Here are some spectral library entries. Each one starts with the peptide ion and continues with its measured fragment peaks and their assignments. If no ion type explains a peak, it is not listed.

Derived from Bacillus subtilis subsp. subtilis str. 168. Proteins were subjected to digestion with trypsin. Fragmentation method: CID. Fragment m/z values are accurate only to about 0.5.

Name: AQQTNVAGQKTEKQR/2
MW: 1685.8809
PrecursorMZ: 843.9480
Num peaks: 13
431.25 154 y3+
614.53 153 a6+
643.48 253 y5-H2O+
661.50 281 y5+
744.60 199 y13++
789.61 156 y6+
835.37 719 precursor-H2O++
974.64 999 y8+
975.64 368 y8+ iso1
1045.70 868 y9+
1144.81 238 y10+
1256.67 182 b12+
1258.83 552 y11+
Probability correct: 99%